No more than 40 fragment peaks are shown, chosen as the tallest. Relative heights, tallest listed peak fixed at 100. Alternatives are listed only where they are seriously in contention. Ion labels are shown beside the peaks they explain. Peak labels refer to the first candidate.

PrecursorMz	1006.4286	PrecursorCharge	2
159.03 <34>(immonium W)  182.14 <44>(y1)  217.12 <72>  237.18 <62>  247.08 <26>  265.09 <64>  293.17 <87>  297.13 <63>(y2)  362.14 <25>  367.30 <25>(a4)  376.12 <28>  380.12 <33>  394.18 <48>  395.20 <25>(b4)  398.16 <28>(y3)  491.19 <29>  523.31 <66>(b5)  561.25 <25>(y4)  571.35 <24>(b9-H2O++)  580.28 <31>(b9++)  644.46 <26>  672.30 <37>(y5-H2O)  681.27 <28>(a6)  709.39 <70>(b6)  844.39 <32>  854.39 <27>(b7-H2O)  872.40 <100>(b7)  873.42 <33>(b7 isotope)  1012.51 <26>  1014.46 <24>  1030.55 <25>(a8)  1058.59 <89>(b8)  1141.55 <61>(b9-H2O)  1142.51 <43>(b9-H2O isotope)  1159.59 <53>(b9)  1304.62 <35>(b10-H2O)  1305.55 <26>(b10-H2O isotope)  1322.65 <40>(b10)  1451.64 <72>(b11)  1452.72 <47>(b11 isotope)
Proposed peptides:
#1 SIGHQWYWTYEYTDY (high, 99%)
PTMs: none; Molecular formula: C97H118N20O28; Calculated monoisotopic mass: 2010.8424 Da; Error: +0.1 ppm; Explained intensity: 66%; Cleavages seen: 11 of 14; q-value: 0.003; Source protein: Cytochrome c oxidase subunit 2 (MT-CO2, P00403); Location: 99-113; Species: Homo sapiens; Measured neutral mass: 2010.843 Da; Order not shown by the fragments: S1-H4

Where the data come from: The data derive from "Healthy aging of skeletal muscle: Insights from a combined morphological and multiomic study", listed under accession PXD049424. The sample material stems from Homo sapiens. Sample conditions: material: skeletal muscle biopsy; clinical group: healthy (no neuromuscular disorder); extract: whole tissue protein lysate, tryptic digest. Protease used: trypsin. MS/MS on Orbitrap Fusion Lumos, fragmentation by HCD. Expect fragment mass errors of up to 0.5 m/z.